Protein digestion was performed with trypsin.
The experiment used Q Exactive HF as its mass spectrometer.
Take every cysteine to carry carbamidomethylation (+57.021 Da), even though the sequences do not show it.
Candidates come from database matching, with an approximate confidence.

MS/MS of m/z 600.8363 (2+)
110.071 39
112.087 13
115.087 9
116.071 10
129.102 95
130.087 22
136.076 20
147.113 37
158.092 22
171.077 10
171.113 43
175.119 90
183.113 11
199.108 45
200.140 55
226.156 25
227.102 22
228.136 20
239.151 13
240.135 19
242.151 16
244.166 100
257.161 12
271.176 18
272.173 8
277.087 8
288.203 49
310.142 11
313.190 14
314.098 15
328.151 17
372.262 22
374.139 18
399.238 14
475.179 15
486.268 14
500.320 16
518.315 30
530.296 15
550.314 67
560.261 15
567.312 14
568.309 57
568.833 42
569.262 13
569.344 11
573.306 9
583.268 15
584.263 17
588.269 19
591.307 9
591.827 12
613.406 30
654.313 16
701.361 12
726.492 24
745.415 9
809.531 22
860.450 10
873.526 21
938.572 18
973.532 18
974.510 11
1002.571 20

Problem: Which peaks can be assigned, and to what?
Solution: 147.113 y1 | 244.166 y2 | 372.262 y3 | 500.320 y4 | 613.406 y5 | 726.492 y6 | 873.526 y7 | 1002.571 y8 | 550.314 y9++ | 199.108 b2 | 328.151 b3 | 588.269 b5 | 701.361 b6 | 129.102 y1-H2O | 130.087 y1-NH3 | 226.156 y2-H2O | 809.531 y7-CH4SO | 938.572 y8-CH4SO | 518.315 y9-CH4SO++ | 310.142 b3-H2O | 171.113 a2 | 591.827 precursor-H2O++ | 374.139 internal PEM[Oxidation]

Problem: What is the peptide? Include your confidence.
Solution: TPEM[Oxidation]IIQKPK (99%)

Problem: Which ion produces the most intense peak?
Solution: The peak at m/z 244.166 is the ion y2, which here means the last 2 residues (PK), charge 1+.